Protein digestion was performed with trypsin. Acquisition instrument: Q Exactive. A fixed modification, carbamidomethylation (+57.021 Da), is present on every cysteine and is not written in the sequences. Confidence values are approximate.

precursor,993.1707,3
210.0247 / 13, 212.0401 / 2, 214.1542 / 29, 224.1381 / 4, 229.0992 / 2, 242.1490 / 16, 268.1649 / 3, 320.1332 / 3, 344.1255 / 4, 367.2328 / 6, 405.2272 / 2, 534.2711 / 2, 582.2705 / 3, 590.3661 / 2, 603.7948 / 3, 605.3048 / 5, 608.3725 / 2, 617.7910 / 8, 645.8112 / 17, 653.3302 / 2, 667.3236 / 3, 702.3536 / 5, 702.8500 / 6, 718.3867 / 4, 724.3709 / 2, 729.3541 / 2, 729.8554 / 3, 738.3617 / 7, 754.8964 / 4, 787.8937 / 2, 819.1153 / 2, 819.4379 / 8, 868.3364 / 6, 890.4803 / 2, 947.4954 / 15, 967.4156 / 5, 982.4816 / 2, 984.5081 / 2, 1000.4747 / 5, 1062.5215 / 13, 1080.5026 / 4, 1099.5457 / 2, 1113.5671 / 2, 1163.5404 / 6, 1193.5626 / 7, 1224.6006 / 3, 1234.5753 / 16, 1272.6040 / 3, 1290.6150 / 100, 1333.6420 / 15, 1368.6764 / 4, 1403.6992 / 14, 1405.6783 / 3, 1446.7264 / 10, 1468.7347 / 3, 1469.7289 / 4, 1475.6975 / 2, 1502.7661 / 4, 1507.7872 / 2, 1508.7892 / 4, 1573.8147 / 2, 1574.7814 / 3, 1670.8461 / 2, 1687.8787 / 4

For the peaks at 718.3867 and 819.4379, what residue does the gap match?
Peak-to-peak difference 101.0512; matches threonine (T), residue mass 101.0477.

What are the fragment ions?
a2 (214.1542), b2-H2O (224.1381), int. PM (229.0992), b2 (242.1490), int. IPG (268.1649), int. PMD (344.1255), int. PGLV (367.2328), y3 (405.2272), y4 (534.2711), b6-H2O (590.3661), y5 (605.3048), b6 (608.3725), y12²⁺ (645.8112), y13²⁺ (702.3536), b12²⁺ (702.8500), y6 (718.3867), b13-H2O²⁺ (729.3541), b13-NH3²⁺ (729.8554), b13²⁺ (738.3617), b14²⁺ (787.8937), y7 (819.4379), y8 (890.4803), y9 (947.4954), y10 (1062.5215), y11 (1193.5626), b11-NH3 (1224.6006), y12-H2O (1272.6040), y12 (1290.6150), y25²⁺ (1368.6764), y13 (1403.6992), y14 (1502.7661), y15 (1573.8147), b14 (1574.7814), b15-NH3 (1670.8461), b15 (1687.8787)

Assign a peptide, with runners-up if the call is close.
QIPGLVKDCTEYAVLPMDGATLAEVMR (prob. 0.99)

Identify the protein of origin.
Clustered mitochondria protein homolog (Cluh, Q5SW19, Mus musculus), residues 756 to 782.

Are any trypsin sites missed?
1, on the C-terminal side of K7.

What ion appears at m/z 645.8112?
Identity of m/z 645.8112: y12²⁺ - the last 12 residues (PMDGATLAEVMR), charge 2+.